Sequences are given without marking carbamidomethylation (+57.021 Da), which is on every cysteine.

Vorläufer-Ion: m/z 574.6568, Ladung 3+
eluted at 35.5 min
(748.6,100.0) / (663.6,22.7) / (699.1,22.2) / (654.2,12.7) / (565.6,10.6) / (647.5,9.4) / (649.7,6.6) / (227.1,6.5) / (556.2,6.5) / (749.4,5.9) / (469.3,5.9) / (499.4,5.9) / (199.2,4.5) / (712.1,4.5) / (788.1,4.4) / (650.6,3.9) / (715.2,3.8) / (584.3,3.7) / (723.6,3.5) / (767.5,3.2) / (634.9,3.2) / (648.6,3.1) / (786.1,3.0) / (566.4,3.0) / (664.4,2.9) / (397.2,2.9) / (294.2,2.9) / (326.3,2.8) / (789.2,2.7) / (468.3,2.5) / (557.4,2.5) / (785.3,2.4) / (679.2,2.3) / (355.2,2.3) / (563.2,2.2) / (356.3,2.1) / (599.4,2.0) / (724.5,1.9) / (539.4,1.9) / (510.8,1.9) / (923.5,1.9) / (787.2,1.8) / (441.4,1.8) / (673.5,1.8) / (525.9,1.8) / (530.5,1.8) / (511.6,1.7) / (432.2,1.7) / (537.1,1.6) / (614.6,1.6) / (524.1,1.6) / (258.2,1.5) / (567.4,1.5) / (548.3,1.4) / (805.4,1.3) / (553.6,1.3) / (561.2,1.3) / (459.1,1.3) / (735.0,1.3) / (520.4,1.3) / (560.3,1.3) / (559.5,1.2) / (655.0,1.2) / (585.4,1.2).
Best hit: LIVAGASAYPRTIDFK
Reliability: near certain
Not ruled out: n/a
Modifications: none
Molecular formula: C80H128N20O22
Calculated mass: 1720.9512 Da
Share of listed intensity explained: 55%
Cleavages seen: 6 of 15
Organism: Bacillus subtilis
Observed mass: 1720.949 Da
Order taken from the database: S7-D14, F15-K16
Annotated peaks: 227.1 b2; 294.2 y2; 326.3 b3; 397.2 b4; 599.4 y10 2+; 634.9 y11 2+; 654.2 y12-H2O 2+; 663.6 y12 2+; 699.1 y13 2+; 715.2 b14 2+; 748.6 y14 2+

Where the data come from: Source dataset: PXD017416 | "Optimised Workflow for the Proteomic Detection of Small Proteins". Material from Bacillus subtilis subsp. subtilis str. 168 was analysed. Experimental condition: strain: 168 trp+; material: cells (intracellular proteins); extract: Lys-C digest; method: LTQ Orbitrap Elite, CID. The technique used to fragment the peptides was CID. Fragment masses are of low resolution, good to about 0.5 m/z.